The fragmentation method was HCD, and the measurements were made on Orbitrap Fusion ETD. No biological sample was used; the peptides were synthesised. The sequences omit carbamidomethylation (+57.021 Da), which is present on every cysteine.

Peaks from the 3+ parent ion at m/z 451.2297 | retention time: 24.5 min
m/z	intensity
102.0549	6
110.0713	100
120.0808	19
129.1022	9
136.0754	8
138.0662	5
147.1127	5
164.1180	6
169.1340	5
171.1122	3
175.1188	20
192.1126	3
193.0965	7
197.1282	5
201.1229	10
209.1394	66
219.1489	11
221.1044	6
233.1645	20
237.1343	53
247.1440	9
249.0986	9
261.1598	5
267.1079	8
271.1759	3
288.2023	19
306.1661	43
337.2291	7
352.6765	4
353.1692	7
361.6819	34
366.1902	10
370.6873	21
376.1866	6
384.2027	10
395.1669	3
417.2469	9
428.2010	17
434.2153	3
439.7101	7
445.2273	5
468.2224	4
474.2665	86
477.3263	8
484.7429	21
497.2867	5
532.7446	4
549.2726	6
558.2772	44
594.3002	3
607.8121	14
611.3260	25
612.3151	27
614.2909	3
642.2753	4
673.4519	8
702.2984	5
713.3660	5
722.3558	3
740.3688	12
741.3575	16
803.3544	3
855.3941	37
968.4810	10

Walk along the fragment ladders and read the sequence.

The precursor at m/z 451.2297, charge 3+, has a neutral mass of 1350.667 Da.

y series (read from the C-terminus; start 19.018, water plus a proton):
y1 175.1188: +156.1010 = R
y2 288.2023: +113.0835 = L/I
y3 417.2469: +129.0446 = E
y4 474.2665: +57.0196 = G
y5 611.3260: +137.0595 = H
y6 740.3688: +129.0428 = E
y7 855.3941: +115.0253 = D
y8 968.4810: +113.0869 = L/I
Step from the last y ion to MH+: 383.19 = an unresolved gap

The b ions, taken from the N-terminus, build up from a proton (1.007):
b2 237.1343: +236.1270 = a gap (could be H + V, in either order)
b3 384.2027: +147.0684 = F
b4 497.2867: +113.0840 = L/I
b5 612.3151: +115.0284 = D
b6 741.3575: +129.0424 = E

The steps fix <236.1270>FLDEHGELR, where a mass stands for residues that they leave open. L stands for leucine or isoleucine, which have the same mass.

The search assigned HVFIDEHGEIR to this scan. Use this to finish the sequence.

The gap of 236.1270 is HV, calculated 236.127.
Whole peptide: calculated 1350.668 Da, measured 1350.667.

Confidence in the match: 0.99
Ions assigned: 175.1188 (y1) | 288.2023 (y2) | 417.2469 (y3) | 474.2665 (y4) | 611.3260 (y5) | 306.1661 (y5^2) | 740.3688 (y6) | 370.6873 (y6^2) | 855.3941 (y7) | 428.2010 (y7^2) | 968.4810 (y8) | 484.7429 (y8^2) | 558.2772 (y9^2) | 607.8121 (y10^2) | 237.1343 (b2) | 384.2027 (b3) | 497.2867 (b4) | 612.3151 (b5) | 741.3575 (b6) | 439.7101 (b7^2) | 468.2224 (b8^2) | 532.7446 (b9^2) | 271.1759 (y2-NH3) | 722.3558 (y6-H2O) | 361.6819 (y6-H2O^2) | 549.2726 (y9-H2O^2) | 366.1902 (b3-H2O) | 594.3002 (b5-H2O) | 209.1394 (a2) | 713.3660 (a6) | 445.2273 (p-H2O^3) | 219.1489 (internal VF-CO) | 233.1645 (internal FI-CO) | 247.1440 (internal VF) | 249.0986 (internal EH-H2O) | 261.1598 (internal FI) | 267.1079 (internal EH) | 376.1866 (internal FID) | 102.0549 (immonium E) | 110.0713 (immonium H) | 120.0808 (immonium F)